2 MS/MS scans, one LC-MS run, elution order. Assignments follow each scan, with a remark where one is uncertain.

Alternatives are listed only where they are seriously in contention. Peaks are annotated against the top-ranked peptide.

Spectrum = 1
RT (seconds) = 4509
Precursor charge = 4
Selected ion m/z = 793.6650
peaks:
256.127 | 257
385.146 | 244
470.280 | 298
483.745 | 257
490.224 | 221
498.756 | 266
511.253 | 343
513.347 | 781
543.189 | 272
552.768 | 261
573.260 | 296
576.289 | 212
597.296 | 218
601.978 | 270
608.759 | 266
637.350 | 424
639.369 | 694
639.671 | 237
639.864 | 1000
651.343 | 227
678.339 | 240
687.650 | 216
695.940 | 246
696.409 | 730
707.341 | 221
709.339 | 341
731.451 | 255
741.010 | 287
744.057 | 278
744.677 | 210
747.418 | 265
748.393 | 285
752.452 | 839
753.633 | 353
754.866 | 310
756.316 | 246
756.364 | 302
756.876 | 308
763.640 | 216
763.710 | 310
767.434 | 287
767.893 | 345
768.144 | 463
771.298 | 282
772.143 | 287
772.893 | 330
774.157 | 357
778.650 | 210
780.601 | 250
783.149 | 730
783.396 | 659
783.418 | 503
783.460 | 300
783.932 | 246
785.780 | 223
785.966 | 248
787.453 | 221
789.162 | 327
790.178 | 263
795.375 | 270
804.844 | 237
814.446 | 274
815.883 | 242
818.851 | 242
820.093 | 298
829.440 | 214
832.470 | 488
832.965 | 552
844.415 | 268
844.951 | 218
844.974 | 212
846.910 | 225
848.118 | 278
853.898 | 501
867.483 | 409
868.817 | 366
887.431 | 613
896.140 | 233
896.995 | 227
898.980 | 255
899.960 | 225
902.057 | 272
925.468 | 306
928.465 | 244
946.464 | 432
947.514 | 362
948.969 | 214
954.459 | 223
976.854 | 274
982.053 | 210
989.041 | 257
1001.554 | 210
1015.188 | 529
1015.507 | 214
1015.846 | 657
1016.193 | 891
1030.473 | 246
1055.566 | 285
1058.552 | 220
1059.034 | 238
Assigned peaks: 513.347 is y4, 639.369 is y11^2, 752.452 is y13^2, 832.470 is y14^2, 982.053 is y17^2, 814.446 is y21^3, 848.118 is y22^3, 896.140 is y24^3, 976.854 is y27^3, 1015.188 is y28^3, 573.260 is b6, 1058.552 is b11, 754.866 is b15^2, 789.162 is prec-18^4, 832.965 is y14^2 13C
Sequence: KDGNASGTTLLEALDC[Carbamidomethyl]ILPPTRPTDKPLR with a sodium ion in place of a proton (+21.982 Da) (unlocalised) (confidence 40%); another sequence or form (confidence 60%)

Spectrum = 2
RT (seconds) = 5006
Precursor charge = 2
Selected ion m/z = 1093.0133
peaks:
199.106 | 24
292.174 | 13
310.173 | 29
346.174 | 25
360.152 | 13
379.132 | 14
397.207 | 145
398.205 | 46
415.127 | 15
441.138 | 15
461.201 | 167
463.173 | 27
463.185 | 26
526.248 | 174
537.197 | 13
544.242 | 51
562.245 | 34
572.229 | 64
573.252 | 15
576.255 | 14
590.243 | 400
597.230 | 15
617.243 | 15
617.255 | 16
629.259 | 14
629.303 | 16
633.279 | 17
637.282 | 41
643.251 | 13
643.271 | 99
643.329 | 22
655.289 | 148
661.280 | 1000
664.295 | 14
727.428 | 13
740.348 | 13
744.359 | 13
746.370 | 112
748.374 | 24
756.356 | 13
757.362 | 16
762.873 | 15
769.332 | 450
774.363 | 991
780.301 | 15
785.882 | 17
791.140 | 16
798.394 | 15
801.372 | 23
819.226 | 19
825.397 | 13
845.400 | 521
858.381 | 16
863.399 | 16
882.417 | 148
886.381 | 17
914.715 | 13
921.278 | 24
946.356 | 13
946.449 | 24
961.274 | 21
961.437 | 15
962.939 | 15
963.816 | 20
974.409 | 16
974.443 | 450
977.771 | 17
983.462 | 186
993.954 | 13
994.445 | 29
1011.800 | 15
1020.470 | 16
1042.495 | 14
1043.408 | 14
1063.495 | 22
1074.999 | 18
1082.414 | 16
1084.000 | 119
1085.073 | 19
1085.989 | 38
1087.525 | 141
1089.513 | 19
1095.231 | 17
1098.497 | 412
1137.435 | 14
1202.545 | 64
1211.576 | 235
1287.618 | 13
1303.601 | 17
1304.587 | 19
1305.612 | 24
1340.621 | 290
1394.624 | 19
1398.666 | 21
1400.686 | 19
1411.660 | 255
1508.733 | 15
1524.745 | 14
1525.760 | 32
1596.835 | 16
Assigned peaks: 310.173 is y2, 397.207 is y3, 526.248 is y4, 655.289 is y5, 769.332 is y6, 882.417 is y7, 983.462 is y8, 1098.497 is y9, 1211.576 is y10, 1340.621 is y11, 1411.660 is y12, 1524.745 is y13, 762.873 is y13^2, 798.394 is y14^2, 993.954 is y17^2, 199.106 is b2, 346.174 is b3, 461.201 is b4, 590.243 is b5, 661.280 is b6, 774.363 is b7, 845.400 is b8, 974.443 is b9, 1087.525 is b10, 1202.545 is b11, 1303.601 is b12, 637.282 is y5-18, 1394.624 is y12-17, 1020.470 is y18-18^2, 572.229 is b5-18, 643.271 is b6-18, 756.356 is b7-18, 1398.666 is b13-18, 562.245 is a5, 746.370 is a7, 946.449 is a9, 1084.000 is prec-18^2
Sequence: [Delta:H(2)C(2)]-TAFDEAIAELDTLNEESYK (confidence 90%)

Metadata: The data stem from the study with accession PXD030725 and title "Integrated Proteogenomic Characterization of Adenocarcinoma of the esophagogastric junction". Sample: Homo sapiens. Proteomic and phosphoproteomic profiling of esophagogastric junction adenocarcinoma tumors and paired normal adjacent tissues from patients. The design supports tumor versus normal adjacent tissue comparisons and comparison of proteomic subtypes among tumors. Digestion protease: trypsin. The mass spectrometer was autoflex.